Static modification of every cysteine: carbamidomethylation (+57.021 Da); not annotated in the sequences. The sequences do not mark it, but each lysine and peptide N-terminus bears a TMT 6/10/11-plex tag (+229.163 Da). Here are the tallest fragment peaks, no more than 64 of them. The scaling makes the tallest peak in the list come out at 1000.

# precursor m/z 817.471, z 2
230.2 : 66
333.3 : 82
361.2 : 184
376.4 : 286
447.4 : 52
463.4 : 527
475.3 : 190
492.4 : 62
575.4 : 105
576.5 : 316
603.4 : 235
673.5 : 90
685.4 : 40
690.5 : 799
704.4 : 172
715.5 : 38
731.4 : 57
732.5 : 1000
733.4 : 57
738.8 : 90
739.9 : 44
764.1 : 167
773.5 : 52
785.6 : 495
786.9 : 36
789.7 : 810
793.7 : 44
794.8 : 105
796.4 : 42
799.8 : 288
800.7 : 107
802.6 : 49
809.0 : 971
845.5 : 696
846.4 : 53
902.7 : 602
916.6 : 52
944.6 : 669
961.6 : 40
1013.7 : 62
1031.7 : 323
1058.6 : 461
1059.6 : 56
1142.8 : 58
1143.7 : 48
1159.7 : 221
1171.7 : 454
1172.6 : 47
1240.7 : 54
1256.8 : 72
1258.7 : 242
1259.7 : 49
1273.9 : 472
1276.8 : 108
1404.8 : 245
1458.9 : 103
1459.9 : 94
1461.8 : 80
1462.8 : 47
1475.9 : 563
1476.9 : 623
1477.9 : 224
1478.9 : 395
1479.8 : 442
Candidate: MNQEIVNLSK
Confidence: near certain, 99%
Mods: only the fixed ones
Molecular formula: C65[13C]8H126N16[15N]2O21S
Share of listed intensity explained: 63%
Bonds covered: 9 of 9
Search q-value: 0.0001
Protein's organism: Homo sapiens
Assigned peaks: {"b4": 732.5, "y5": 789.7, "y4": 690.5, "b5": 845.5, "b6": 944.6, "y6": 902.7, "y2": 463.4, "y9": 1273.9, "b7": 1058.6, "b8": 1171.7, "y7": 1031.7, "y3": 576.5, "y1": 376.4, "b9": 1258.7, "b3": 603.4, "y8": 1159.7, "b2": 475.3, "b1": 361.2, "a4": 704.4, "a3": 575.4, "y4-NH3": 673.5, "a1": 333.3, "y9-NH3": 1256.8, "y7-H2O": 1013.7, "y8-NH3": 1142.8, "b4 iso1": 733.4, "b7 iso1": 1059.6, "b9-H2O": 1240.7, "b5 iso1": 846.4, "a6": 916.6, "a2": 447.4, "b9 iso1": 1259.7, "b8 iso1": 1172.6, "b4-NH3": 715.5}

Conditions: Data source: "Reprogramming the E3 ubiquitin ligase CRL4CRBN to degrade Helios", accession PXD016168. Sampled organism(s): Homo sapiens. Protein cleavage by trypsin. Spectra were recorded on Orbitrap Fusion Lumos using CID fragmentation. Expect fragment mass errors of up to 0.5 m/z.